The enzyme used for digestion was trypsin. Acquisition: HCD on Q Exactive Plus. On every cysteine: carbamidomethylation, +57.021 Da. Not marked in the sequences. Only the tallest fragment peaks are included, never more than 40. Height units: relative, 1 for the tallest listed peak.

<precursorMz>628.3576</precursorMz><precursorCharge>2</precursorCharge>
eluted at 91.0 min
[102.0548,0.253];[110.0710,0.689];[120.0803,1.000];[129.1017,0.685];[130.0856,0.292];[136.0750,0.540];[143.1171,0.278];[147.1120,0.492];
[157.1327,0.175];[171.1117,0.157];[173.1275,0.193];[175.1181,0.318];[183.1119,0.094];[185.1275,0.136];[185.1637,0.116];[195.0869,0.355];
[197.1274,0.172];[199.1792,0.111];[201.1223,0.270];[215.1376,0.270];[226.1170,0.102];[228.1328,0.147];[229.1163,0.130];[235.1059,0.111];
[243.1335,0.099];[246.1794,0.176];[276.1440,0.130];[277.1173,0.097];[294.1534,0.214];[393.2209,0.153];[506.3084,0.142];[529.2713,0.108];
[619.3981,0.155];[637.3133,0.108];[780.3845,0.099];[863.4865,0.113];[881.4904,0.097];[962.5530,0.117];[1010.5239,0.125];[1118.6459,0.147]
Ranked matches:
1) HGVVLIFDEVK (prob. 99%)
PTMs: none | Formula: C59H94N14O16 | Theoretical neutral mass: 1254.6972 Da | Observed mass: 1254.701 Da | Residues whose order the peaks leave open: F7-D8
Matched peaks:
  147.1120 y1
  246.1794 y2
  637.3133 y5
  863.4865 y7
  962.5530 y8
  1118.6459 y10
  195.0869 b2
  294.1534 b3
  393.2209 b4
  506.3084 b5
  619.3981 b6
  881.4904 b8
  1010.5239 b9
  129.1017 y1-H2O
  130.0856 y1-NH3
  276.1440 b3-H2O
  201.1223 internal EV-CO
  229.1163 internal EV
  102.0548 Imm-E
  110.0710 Imm-H
  120.0803 Imm-F